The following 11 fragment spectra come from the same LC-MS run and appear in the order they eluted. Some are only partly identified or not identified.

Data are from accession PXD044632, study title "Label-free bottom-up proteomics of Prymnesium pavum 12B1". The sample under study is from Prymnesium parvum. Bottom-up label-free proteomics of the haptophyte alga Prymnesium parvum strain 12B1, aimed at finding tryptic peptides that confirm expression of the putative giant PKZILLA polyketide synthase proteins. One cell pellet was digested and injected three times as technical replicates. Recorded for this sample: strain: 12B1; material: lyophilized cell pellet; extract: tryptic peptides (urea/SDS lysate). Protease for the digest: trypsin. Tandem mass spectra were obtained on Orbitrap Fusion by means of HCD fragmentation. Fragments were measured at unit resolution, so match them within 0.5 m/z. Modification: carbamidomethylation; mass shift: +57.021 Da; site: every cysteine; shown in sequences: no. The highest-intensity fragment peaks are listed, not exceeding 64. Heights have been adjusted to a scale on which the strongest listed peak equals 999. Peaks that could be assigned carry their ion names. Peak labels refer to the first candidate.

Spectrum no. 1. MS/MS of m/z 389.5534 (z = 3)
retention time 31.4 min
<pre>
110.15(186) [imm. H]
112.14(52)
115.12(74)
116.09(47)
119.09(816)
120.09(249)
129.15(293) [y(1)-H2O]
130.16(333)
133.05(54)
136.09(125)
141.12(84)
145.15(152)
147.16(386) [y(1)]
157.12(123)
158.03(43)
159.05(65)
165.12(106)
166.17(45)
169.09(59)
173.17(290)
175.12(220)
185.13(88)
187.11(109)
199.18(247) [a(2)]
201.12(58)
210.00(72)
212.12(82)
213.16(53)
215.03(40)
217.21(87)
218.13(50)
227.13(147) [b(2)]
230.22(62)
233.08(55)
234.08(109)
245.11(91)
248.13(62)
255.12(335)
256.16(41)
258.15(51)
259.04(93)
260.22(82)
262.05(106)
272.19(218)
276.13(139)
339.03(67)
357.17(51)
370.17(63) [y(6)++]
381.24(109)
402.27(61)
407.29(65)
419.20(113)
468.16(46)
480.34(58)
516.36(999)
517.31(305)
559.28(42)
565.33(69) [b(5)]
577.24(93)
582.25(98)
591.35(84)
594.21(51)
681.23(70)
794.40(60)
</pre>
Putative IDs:
1. LISNHENVLK (90%)
Error: -6.1 ppm
Protein match: LOV domain-containing protein (AB1Y20_009768, A0AB34K2J2)
Species: Prymnesium parvum
Precursor neutral mass: 1165.638 Da

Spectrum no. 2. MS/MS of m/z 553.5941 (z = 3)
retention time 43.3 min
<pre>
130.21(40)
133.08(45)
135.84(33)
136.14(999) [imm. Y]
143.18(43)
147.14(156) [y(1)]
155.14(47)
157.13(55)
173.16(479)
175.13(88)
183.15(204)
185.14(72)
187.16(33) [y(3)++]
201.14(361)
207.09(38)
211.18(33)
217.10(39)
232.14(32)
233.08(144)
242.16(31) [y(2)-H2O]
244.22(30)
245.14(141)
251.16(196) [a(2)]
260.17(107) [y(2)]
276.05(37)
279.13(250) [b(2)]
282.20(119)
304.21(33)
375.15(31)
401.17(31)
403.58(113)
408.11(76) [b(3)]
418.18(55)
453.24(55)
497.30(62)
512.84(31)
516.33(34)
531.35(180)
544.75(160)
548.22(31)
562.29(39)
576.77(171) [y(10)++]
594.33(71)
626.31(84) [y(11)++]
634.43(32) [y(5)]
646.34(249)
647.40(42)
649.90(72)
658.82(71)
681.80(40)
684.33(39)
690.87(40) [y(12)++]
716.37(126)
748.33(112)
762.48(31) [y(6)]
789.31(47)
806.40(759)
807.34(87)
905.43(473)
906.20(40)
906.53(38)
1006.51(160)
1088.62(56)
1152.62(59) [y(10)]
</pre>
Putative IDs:
1. YDEVGGEM[Oxidation]KNM[Oxidation]LIK (99%)
Error: -5.2 ppm
Protein match: Tr-type G domain-containing protein (AB1Y20_019518, A0AB34JRC3)
Species: Prymnesium parvum
Precursor neutral mass: 1657.760 Da

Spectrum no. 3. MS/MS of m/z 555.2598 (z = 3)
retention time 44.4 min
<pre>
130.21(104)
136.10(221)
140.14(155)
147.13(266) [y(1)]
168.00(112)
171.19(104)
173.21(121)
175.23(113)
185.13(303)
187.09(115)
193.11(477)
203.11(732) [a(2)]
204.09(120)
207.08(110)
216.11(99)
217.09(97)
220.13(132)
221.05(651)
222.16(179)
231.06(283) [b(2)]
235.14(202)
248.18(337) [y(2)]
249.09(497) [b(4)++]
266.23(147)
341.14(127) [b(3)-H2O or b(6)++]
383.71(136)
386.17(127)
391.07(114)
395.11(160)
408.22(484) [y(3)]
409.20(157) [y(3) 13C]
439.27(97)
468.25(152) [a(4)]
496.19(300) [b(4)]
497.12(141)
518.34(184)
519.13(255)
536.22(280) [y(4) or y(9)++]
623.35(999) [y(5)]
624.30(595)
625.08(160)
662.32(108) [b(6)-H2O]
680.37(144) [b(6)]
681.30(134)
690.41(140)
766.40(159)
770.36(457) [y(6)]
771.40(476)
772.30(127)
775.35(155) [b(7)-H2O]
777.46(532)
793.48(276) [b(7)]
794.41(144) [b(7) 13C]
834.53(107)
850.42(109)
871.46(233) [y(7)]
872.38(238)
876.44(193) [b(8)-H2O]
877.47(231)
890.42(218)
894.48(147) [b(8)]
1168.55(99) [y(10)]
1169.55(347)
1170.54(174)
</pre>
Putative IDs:
1. TEQHPSLTFSQCTK (99%)
Error: -5.8 ppm
Protein match: cellulose 1,4-beta-cellobiosidase (non-reducing end) (AB1Y20_002303, A0AB34JAQ8)
Species: Prymnesium parvum
Precursor neutral mass: 1662.758 Da

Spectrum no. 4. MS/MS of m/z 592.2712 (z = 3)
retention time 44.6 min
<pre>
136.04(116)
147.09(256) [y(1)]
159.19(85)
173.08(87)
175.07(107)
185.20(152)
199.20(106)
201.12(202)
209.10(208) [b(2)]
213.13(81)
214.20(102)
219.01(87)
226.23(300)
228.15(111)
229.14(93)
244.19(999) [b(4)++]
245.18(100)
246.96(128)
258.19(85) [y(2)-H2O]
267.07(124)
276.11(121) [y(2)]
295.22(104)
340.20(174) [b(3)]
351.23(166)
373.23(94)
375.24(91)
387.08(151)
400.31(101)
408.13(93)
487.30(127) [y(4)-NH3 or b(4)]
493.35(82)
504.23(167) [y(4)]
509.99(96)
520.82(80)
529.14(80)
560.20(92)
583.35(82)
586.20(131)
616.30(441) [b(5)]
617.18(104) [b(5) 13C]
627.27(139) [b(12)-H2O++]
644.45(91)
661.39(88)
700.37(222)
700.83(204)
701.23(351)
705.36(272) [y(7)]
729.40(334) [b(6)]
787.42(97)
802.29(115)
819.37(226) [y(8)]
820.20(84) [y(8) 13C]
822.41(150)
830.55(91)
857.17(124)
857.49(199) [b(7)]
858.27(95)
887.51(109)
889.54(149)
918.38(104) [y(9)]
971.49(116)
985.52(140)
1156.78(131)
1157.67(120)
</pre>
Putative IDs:
1. AHMM[Oxidation]EIQVNGGSVEEK (80%)
2. AHM[Oxidation]MEIQVNGGSVEEK (15%)
Protein match: 60S ribosomal protein L3 (AB1Y20_021174, A0AB34JLI9)
Species: Prymnesium parvum
Precursor neutral mass: 1773.792 Da

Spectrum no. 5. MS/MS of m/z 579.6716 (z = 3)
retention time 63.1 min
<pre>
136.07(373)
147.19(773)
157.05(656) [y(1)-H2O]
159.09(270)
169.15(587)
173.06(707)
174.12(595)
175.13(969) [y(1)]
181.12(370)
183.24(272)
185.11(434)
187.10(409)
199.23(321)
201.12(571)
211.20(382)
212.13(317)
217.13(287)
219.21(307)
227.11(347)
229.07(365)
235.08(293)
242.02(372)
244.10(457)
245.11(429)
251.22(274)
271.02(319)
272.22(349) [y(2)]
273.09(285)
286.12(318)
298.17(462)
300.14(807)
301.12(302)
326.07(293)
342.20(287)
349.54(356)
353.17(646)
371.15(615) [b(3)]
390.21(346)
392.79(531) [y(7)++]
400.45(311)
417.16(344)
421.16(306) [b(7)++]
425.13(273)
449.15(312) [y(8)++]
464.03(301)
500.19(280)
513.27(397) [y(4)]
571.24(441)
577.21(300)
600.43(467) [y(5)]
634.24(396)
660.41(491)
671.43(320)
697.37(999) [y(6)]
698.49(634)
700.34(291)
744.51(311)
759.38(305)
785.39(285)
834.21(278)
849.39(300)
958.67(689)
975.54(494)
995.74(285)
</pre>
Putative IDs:
1. IKEQLMPISPSLKPR (99%)
Error: -5.1 ppm
Protein match: Serine/threonine protein phosphatase 2A regulatory subunit (AB1Y20_015384, A0AB34K0Q9)
Species: Prymnesium parvum
Precursor neutral mass: 1735.993 Da

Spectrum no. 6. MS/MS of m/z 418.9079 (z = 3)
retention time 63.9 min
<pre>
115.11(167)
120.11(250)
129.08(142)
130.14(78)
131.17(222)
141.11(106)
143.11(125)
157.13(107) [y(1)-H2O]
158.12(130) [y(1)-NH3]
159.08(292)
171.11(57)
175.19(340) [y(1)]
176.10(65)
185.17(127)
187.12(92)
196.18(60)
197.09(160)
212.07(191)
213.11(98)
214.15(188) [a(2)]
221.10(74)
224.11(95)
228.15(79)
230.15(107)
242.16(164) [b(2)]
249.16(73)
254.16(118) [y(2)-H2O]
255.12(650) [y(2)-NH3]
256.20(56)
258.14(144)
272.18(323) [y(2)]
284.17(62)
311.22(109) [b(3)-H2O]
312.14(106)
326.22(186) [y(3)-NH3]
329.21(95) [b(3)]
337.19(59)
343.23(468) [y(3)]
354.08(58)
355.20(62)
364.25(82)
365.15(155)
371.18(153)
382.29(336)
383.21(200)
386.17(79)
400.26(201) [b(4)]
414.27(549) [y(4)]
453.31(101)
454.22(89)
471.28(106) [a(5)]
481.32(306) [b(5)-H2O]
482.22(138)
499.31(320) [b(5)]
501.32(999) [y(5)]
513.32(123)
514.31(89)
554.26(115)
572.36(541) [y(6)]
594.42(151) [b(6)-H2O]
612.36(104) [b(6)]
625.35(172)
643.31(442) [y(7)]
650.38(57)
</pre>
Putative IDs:
1. QLSAVIAASAAPR (99%)
Error: -5.8 ppm
Protein match: Uncharacterized protein (AB1Y20_017598, A0AB34JKP4)
Species: Prymnesium parvum
Precursor neutral mass: 1253.702 Da

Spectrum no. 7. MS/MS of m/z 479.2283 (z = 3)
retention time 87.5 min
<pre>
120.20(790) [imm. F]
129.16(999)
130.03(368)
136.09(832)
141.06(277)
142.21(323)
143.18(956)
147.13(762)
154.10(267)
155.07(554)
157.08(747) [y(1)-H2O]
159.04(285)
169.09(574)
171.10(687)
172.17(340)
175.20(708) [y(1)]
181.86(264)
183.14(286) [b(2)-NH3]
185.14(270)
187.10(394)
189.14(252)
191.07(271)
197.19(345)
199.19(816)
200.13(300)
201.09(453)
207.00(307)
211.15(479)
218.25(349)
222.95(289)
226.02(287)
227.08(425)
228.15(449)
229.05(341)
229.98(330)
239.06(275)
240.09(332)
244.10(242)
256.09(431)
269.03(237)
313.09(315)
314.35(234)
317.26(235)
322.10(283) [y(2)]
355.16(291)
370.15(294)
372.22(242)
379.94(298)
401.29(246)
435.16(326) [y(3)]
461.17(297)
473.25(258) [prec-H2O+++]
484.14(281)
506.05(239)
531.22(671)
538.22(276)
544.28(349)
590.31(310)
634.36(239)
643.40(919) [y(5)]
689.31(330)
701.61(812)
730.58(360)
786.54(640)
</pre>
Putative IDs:
1. QAFAEDMHALFR (90%)
Error: -5.8 ppm
Protein match: Protein kinase domain-containing protein (AB1Y20_018454, A0AB34JS11)
Species: Prymnesium parvum
Precursor neutral mass: 1434.663 Da

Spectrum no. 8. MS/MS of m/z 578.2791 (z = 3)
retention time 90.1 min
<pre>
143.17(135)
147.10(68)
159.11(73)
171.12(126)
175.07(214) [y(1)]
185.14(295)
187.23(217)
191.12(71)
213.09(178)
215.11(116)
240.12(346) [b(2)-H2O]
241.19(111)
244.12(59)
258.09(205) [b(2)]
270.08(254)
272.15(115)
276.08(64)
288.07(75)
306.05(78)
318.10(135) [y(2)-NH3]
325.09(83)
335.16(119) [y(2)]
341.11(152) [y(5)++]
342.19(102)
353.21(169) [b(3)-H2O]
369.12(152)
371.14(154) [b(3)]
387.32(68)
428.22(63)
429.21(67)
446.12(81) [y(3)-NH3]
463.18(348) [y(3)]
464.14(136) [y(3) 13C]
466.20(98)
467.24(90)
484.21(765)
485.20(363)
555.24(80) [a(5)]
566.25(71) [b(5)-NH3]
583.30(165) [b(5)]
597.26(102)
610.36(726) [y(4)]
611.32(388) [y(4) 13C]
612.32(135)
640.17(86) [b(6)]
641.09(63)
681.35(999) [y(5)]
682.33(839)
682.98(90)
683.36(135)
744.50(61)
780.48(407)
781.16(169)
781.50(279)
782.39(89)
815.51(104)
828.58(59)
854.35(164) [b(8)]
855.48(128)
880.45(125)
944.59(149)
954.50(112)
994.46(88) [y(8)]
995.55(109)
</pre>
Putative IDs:
1. EQLPDGVDVVAFQCR (99%)
Error: -5.5 ppm
Protein match: sulfate adenylyltransferase (AB1Y20_018687, A0AB34JS56)
Species: Prymnesium parvum
Precursor neutral mass: 1731.815 Da

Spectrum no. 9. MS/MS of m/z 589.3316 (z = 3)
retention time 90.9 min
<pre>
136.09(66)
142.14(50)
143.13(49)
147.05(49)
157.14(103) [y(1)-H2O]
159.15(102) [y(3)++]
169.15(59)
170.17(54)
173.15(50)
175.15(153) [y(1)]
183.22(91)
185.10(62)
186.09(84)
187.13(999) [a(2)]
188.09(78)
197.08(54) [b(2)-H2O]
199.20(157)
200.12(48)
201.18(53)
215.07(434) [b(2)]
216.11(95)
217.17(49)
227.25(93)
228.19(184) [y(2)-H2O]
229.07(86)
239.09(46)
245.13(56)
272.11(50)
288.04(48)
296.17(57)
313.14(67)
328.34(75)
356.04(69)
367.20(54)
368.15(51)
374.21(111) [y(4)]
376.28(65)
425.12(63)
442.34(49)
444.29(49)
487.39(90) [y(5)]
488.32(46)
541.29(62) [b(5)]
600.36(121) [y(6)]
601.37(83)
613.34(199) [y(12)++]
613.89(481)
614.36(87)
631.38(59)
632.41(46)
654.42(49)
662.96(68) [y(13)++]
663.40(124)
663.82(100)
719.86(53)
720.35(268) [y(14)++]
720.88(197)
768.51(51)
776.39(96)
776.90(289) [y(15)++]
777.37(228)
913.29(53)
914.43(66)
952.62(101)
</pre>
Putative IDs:
1. DVLNVGVRPTDLIGAAR (99%)
Error: -6.6 ppm
Protein match: Lycopene beta-cyclase (AB1Y20_013262, A0AB34IKQ5)
Species: Prymnesium parvum
Precursor neutral mass: 1764.973 Da

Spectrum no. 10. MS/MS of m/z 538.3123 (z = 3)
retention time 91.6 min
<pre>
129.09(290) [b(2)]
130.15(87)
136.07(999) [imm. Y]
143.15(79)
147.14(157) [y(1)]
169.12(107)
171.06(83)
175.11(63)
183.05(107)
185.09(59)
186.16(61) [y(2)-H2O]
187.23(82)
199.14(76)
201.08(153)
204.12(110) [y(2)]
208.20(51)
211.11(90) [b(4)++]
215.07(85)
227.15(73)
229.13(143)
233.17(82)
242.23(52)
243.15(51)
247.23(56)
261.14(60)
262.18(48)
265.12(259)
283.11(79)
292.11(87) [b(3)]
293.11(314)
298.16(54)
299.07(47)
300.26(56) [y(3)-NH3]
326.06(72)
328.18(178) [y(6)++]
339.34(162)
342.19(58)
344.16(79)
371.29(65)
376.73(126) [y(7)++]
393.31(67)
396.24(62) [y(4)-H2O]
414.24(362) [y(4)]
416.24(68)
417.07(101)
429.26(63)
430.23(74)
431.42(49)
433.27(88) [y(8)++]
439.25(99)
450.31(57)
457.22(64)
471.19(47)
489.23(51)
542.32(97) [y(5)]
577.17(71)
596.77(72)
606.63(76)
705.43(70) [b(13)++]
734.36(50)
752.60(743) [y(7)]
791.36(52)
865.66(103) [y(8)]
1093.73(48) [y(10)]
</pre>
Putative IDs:
1. GAYEVDLLPLKPIGK (99%)
Error: -5.3 ppm
Protein match: Guanylate kinase-like domain-containing protein (AB1Y20_013021, A0AB34IK85)
Species: Prymnesium parvum
Precursor neutral mass: 1611.915 Da

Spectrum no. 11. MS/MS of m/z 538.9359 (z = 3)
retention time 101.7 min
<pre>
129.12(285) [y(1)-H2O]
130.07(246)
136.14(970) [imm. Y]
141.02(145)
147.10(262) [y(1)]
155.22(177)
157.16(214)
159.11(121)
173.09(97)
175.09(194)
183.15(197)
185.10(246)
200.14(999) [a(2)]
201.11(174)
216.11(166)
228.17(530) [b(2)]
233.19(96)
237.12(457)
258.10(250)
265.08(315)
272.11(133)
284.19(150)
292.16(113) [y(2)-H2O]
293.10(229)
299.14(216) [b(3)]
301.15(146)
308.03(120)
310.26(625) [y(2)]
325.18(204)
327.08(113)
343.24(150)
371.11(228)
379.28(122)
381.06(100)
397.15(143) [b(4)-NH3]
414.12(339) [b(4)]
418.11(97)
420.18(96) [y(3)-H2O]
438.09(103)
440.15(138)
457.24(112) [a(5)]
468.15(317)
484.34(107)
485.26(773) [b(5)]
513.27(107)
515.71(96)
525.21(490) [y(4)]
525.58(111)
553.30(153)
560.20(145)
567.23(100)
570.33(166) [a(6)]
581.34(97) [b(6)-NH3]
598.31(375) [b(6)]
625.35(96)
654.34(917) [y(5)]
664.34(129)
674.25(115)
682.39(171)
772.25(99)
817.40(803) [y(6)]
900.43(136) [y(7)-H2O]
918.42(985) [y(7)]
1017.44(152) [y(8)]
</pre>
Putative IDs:
1. NLADAIVTYESQYK (99%)
Error: -4.8 ppm
Protein match: RNA helicase (AB1Y20_014677, A0AB34IDK0)
Species: Prymnesium parvum
Precursor neutral mass: 1613.786 Da